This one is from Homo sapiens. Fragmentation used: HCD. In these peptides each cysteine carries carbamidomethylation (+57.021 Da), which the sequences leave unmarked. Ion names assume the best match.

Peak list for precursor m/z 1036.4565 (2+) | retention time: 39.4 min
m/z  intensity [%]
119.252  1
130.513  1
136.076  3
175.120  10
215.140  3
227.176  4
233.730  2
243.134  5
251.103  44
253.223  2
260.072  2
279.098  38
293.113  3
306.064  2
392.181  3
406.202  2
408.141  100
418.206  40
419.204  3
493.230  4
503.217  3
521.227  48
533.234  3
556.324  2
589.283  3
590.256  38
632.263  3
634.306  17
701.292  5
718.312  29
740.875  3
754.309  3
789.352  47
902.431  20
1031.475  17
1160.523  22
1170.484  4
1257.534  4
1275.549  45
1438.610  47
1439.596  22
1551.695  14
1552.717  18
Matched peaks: 175.120 y1 +R, 418.206 y4 +GAD, 533.234 y5 +D, 590.256 y6 +G, 718.312 y7 +Q, 789.352 y8 +A, 902.431 y9 +L, 1031.475 y10 +E, 1160.523 y11 +E, 1275.549 y12 +D, 1438.610 y13 +Y, 1551.695 y14 +L, 279.098 b2 +N[Deamidated]Y, 408.141 b3 +E, 521.227 b4 +I, 634.306 b5 +L, 1170.484 b9, 701.292 y7-NH3, 1257.534 y12-H2O, 503.217 b4-H2O, 251.103 a2, 493.230 a4, 215.140 internal-EI-CO, 227.176 internal-IL, 243.134 internal-EI, 293.113 internal-YE, 392.181 internal-LYD, 136.076 imm. Y
Sequence: N[Deamidated]YEILYDEELAQGDGADR, almost certain, 99%
Calculated monoisotopic mass: 2070.9018 Da | Protein match: Polyglutamylase complex subunit TTLL1 (TTLL1, O95922) | Position in protein: 377-394 | Protein's organism: Homo sapiens | Order not shown by the fragments: N1-Y2, G15-D17